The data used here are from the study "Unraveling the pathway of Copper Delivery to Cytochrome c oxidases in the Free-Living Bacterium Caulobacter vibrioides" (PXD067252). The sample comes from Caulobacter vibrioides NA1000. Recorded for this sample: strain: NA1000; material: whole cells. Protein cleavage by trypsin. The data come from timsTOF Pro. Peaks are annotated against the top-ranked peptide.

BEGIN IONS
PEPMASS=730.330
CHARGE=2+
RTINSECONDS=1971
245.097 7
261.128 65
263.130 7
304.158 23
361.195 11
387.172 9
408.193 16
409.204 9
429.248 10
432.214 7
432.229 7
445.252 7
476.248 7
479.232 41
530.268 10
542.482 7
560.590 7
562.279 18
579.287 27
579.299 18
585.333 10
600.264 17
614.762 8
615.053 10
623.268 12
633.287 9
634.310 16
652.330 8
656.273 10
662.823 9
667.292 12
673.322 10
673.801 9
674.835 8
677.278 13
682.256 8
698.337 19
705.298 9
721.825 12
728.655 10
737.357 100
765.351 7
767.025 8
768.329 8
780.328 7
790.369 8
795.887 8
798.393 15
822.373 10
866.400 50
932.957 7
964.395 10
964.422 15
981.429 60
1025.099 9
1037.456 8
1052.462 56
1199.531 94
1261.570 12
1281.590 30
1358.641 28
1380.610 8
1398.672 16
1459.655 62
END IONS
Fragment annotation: y2+ 304.158, y3+ 432.214, y4+ 579.287, y6+ 737.357, y7+ 866.400, y8+ 981.429, y9+ 1052.462, y10+ 1199.531, y10++ 600.264, y11++ 673.801, b2+ 261.128, b3+ 408.193, b4+ 479.232, b7+ 780.328, y8-NH3+ 964.395, b6-H2O+ 705.298, parent-NH3++ 721.825, parent+ 1459.655
Candidates: {"LM(ox)FADEGTFQER": 0.99}
Modified residues: oxidation on M2
Theoretical neutral mass: 1458.6449 Da
Share of listed intensity explained: 57%
Bond coverage: 10 of 11
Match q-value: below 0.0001
Source protein: Acyl-[acyl-carrier-protein]--UDP-N-acetylglucosamine O-acyltransferase (lpxA, B8GWR1)
Location: 216-227
Measured neutral mass: 1458.645 Da
Residues whose order the peaks leave open: E11-R12